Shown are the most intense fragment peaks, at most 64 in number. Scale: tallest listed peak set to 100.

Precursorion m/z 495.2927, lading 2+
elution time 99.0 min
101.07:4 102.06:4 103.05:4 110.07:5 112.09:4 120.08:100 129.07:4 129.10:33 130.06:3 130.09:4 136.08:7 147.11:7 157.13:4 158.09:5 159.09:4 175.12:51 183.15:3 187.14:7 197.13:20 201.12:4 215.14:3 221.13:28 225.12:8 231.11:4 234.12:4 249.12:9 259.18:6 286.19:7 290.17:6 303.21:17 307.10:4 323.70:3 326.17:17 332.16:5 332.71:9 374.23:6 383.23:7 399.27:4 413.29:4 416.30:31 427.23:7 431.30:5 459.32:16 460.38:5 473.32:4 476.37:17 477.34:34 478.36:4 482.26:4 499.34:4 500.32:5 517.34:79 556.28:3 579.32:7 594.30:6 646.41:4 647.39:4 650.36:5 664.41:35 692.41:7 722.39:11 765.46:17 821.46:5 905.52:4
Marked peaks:
y1 +R 175.12
y2 +K 303.21
y3 +L 416.30
y4 +T 517.34
y4++ 259.18
y5 +F 664.41
y5++ 332.71
y6 +T 765.46
y6++ 383.23
b2 +[Gln->pyro-Glu]-QL 225.12
b3 +T 326.17
y1-NH3 158.09
y2-NH3 286.19
y3-NH3 399.27
y4-H2O 499.34
y4-NH3 500.32
y5-H2O 646.41
y5-NH3 647.39
y5-H2O++ 323.70
y6-H2O++ 374.23
b5-H2O 556.28
a2 197.13
internal LT-CO 187.14
internal LT 215.14
internal TF-CO 221.13
internal TF-H2O 231.11
internal TF 249.12
imm. Q 101.07
imm. R-NH3 112.09
imm. F 120.08
Call: [Gln->pyro-Glu]-QLTFTLKR - confident, 99%
Monoisotopic mass: 988.5706 Da
Error: +0.3 ppm
Cleavages seen: 6 of 7
Organism: Homo sapiens
Precursor neutral mass: 988.571 Da
Order not fixed by the main ion series: Q1-L2

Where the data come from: The origin of the sample is Homo sapiens. Sample conditions: strain: primary human umbilical vein endothelial cells (HUVEC); material: cells; extract: nuclear protein fraction; treatment: untreated control; method: Q Exactive, data-dependent label-free. Digest: trypsin. These are HCD spectra.